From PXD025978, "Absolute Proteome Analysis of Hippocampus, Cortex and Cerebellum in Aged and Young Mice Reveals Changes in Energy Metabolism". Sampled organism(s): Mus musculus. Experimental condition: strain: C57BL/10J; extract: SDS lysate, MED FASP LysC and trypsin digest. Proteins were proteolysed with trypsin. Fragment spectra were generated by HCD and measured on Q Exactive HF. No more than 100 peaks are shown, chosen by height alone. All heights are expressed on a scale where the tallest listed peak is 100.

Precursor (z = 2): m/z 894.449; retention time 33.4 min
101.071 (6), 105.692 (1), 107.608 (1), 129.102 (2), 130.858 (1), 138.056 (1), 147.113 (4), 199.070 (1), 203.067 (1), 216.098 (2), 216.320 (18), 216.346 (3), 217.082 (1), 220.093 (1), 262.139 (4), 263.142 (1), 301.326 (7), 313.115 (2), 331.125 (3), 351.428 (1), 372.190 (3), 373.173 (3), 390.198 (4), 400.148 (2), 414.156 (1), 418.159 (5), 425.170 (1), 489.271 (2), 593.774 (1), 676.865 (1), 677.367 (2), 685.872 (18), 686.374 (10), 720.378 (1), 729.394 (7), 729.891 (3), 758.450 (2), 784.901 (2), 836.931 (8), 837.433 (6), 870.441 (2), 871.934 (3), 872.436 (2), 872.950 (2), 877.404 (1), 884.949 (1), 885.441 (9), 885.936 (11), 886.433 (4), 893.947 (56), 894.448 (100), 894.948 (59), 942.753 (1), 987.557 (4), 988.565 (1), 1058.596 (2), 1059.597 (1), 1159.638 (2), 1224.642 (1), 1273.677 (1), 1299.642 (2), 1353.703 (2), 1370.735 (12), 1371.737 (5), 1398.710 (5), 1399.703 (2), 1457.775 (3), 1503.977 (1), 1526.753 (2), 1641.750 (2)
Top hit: DSQSPNTATQRIVQDK
Match probability: 99%
Matched intensity: 75%
Bonds covered: 14 of 15
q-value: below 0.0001
Protein's organism: Mus musculus
Observed mass: 1786.883 Da
Order not shown by the fragments: T9-Q10
Fragment matches: 147.11: y1 | 262.14: y2 | 390.20: y3 | 489.27: y4 | 758.45: y6 | 987.56: y8 | 1058.60: y9 | 1159.64: y10 | 1273.68: y11 | 1370.74: y12 | 685.87: y12^2 | 1457.78: y13 | 729.39: y13^2 | 836.93: y15^2 | 203.07: b2 | 331.13: b3 | 418.16: b4 | 593.77: b11^2 | 1299.64: b12 | 1398.71: b13 | 1526.75: b14 | 129.10: y1-H2O | 372.19: y3-H2O | 373.17: y3-NH3 | 1353.70: y12-NH3 | 676.87: y12-H2O^2 | 677.37: y12-NH3^2 | 720.38: y13-H2O^2 | 784.90: y14-NH3^2 | 313.12: b3-H2O | 400.15: b4-H2O | 885.44: precursor-H2O^2 | 894.45: precursor^2 | 216.10: int SQ | 101.07: imm(Q) | 263.14: y2 13C | 686.37: y12^2 13C | 729.89: y13^2 13C | 837.43: y15^2 13C | 885.94: precursor-H2O^2 13C | 886.43: precursor-H2O^2 13C2 | 894.95: precursor^2 13C | 988.57: y8 13C | 1059.60: y9 13C | 1371.74: y12 13C | 1399.70: b13 13C